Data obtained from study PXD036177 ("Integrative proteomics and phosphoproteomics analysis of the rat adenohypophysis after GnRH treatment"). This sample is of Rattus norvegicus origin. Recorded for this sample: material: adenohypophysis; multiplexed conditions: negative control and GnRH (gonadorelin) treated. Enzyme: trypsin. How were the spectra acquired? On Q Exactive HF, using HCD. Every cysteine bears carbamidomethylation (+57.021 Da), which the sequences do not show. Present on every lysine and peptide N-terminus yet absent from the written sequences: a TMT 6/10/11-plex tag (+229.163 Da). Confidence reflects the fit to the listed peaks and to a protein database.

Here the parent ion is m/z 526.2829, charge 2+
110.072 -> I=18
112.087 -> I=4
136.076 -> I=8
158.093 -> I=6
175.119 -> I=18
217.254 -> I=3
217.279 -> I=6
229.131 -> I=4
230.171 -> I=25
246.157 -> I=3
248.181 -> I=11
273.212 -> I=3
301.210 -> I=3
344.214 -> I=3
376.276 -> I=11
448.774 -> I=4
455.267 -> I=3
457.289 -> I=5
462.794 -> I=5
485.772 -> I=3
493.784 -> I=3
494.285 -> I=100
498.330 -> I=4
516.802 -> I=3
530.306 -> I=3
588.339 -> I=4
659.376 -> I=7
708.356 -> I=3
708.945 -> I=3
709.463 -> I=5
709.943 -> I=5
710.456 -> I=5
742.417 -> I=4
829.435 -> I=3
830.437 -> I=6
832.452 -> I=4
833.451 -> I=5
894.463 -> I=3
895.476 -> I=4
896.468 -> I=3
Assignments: 175.119: y1 +R | 246.157: y2 +A | 708.356: y6 | 344.214: b1 +N | 588.339: b3 +LM | 659.376: b4 +A | 158.093: y1-NH3 | 229.131: y2-NH3 | 742.417: b5-CH4SO | 494.285: prec-CH4SO++ | 112.087: immonium R-NH3 | 230.171: whole tag
Shortlist:
- NLMAM(ox)AR | very high
Modifications: oxidation on M5
Formula: C40[13C]4H79N12[15N]O12S2
Mass error: -0.4 ppm
Explained intensity: 56%
Backbone bonds with an ion: 5 of 6
Species: Rattus norvegicus
Neutral mass: 1050.551 Da